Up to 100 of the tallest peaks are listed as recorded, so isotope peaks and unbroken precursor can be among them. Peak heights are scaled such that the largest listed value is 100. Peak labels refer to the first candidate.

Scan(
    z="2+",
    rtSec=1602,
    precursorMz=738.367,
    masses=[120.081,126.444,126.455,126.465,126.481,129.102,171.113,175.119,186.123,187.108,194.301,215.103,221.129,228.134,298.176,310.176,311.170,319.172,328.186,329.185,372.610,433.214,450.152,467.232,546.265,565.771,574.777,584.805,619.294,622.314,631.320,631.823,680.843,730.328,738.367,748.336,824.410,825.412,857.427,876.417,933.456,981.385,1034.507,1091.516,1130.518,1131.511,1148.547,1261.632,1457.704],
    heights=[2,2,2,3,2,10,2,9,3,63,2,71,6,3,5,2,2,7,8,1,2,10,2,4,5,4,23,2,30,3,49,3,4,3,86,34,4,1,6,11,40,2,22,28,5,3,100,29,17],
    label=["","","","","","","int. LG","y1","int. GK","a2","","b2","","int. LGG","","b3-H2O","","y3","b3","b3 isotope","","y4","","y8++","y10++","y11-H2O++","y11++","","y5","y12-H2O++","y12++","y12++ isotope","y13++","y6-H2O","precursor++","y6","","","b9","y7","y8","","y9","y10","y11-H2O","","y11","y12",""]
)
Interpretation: DVLGGTGKEWNGSR (very high)
Modifications: none
Elemental formula: C62H98N20O22
Bond coverage: 12 of 13
Protein's organism: Sordaria macrospora

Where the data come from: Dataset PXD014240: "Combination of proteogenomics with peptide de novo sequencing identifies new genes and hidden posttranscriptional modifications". In terms of species, the sample is from Sordaria macrospora. Conditions of this sample: strain: R19027 (wild type); genotype: wild type; genome: PRJNA391581; material: mycelium; time: 7 days; medium: BMM liquid medium; method: trypsin digestion, pH 8. The digesting enzyme was trypsin.